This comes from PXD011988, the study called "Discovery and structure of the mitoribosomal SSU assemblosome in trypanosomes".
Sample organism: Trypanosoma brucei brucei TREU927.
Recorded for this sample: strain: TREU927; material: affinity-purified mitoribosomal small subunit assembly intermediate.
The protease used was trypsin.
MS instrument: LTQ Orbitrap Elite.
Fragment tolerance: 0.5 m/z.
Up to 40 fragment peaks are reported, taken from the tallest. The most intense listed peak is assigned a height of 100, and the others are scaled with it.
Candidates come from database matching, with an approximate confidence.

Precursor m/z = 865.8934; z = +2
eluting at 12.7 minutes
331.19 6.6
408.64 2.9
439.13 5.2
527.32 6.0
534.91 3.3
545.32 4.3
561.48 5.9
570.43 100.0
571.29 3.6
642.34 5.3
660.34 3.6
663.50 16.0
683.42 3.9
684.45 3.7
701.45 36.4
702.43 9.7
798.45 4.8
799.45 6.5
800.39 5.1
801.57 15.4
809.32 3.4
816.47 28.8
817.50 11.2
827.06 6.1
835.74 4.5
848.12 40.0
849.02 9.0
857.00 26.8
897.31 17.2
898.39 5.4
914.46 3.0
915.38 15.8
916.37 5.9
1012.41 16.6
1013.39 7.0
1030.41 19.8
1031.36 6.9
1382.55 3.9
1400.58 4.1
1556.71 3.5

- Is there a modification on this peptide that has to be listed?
  No, none.

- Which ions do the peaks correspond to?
  m/z 331.19: y2
m/z 534.91: y9++
m/z 561.48: y10-H2O++
m/z 570.43: y10++
m/z 663.50: y12++
m/z 683.42: y6-H2O
m/z 701.45: y6
m/z 702.43: y6 13C
m/z 798.45: y7-H2O
m/z 799.45: y7-NH3
m/z 800.39: b7
m/z 801.57: y14++
m/z 816.47: y7
m/z 817.50: y7 13C
m/z 857.00: p-H2O++
m/z 897.31: b8-H2O
m/z 914.46: y8-NH3
m/z 915.38: b8
m/z 916.37: b8 13C
m/z 1012.41: b9-H2O
m/z 1030.41: b9
m/z 1031.36: b9 13C
m/z 1382.55: b13-H2O
m/z 1400.58: b13
m/z 1556.71: b14

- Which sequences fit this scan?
  EFEADAHDDIAGERR
Probability: 0.99

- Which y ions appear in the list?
  y2, y6, y7, y9, y10, y12 and y14.

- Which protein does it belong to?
  Uncharacterized protein (Tb11.01.2620, Q383J4), residues 403 to 417.

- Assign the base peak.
  For m/z 570.43, the assignment is y10++: the last 10 residues (AHDDIAGERR), charge 2+.

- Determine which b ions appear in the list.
  b7, b8, b9, b13 and b14.